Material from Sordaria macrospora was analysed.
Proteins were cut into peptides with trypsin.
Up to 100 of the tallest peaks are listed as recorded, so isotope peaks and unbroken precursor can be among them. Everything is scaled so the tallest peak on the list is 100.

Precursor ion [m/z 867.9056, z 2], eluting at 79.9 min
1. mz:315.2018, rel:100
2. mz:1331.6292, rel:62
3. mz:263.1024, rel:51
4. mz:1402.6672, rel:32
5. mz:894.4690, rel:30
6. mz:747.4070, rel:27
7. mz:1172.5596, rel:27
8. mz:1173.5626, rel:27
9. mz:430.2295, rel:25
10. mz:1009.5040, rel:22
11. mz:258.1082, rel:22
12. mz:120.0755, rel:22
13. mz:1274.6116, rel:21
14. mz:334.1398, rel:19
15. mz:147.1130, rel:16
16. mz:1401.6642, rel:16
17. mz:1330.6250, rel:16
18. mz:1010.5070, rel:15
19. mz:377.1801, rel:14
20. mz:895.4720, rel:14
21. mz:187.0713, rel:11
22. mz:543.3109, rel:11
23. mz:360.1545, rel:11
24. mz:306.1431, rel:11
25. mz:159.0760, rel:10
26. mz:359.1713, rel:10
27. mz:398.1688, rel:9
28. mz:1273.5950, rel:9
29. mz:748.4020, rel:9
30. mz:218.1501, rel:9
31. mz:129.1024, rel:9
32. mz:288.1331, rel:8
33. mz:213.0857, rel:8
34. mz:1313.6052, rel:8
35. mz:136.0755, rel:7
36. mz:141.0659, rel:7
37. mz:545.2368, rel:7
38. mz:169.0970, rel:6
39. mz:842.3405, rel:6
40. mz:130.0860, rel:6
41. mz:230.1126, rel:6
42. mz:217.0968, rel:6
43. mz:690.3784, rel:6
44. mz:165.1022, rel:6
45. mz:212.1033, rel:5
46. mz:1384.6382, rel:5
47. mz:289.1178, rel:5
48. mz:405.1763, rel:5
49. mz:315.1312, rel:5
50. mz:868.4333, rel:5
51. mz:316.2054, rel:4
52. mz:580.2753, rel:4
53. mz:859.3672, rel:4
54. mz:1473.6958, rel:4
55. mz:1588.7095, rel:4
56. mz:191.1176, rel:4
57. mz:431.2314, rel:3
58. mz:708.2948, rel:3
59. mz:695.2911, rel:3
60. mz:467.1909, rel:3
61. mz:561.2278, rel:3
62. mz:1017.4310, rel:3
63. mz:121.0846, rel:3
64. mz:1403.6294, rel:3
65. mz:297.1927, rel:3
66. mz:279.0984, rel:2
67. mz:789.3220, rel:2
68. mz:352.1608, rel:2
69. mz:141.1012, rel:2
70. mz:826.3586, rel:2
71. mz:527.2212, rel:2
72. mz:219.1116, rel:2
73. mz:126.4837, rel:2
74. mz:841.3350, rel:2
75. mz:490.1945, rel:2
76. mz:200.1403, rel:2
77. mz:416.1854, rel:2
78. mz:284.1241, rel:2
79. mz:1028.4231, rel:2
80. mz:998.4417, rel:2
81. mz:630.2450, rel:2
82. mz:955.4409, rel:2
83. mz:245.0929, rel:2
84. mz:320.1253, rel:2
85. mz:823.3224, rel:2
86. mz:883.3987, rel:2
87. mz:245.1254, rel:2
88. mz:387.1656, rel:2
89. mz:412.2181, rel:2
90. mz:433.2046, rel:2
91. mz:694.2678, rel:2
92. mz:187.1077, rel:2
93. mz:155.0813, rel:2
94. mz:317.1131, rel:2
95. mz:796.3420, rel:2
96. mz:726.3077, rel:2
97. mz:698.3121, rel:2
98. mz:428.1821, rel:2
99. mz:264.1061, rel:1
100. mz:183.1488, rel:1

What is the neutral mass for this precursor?
First m/z − 1.00728, then × 2: 1733.797 Da.

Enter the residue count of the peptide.
Length: 16 residues.

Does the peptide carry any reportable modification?
Yes, the peptide bears deamidation on N2.

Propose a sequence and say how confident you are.
FN[Deamidated]AAGTYDFGFIDPAK
Chance of being right: 95%

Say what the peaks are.
y1: 147.11
y2: 218.15
y3: 315.20
y4: 430.23
y5: 543.31
y6: 690.38
y7: 747.41
y8: 894.47
y9: 1009.50
y10: 1172.56
y11: 1273.60
y12: 1330.63
y13: 1401.66
b2: 263.10
b3: 334.14
b4: 405.18
b7: 726.31
b8: 841.34
b15: 1588.71
y1-H2O: 129.10
y1-NH3: 130.09
y2-H2O: 200.14
y3-H2O: 297.19
y4-H2O: 412.22
y12-NH3: 1313.61
y13-NH3: 1384.64
b2-H2O: 245.09
b3-NH3: 317.11
b4-H2O: 387.17
b6-H2O: 545.24
b7-H2O: 708.29
b8-H2O: 823.32
a3: 306.14
a4: 377.18
a7: 698.31
internal GT-H2O: 141.07
internal PA-CO: 141.10
internal GT: 159.08
internal PA: 169.10
internal N[Deamidated]A: 187.07
internal AGT-H2O: 212.10
internal DP: 213.09
internal AGT: 230.11
internal N[Deamidated]AA: 258.11
internal YD: 279.10
internal DPA: 284.12
internal N[Deamidated]AAG: 315.13
internal DFG: 320.13
internal GFID: 433.20
internal DFGF: 467.19
Imm-Y: 136.08
b2 iso1: 264.11
y3 iso1: 316.21
y4 iso1: 431.23
y8 iso1: 895.47
y9 iso1: 1010.51
y10 iso1: 1173.56

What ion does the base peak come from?
The signal at m/z 315.2018 corresponds to y3, namely the last 3 residues (PAK), charge 1+.

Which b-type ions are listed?
b2, b3, b4, b7, b8 and b15.

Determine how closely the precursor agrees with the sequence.
The m/z calculates to 867.9041, so the error is +1.7 ppm.

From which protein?
Putative aspartyl protease (etp, Q870M3), residues 279 to 294.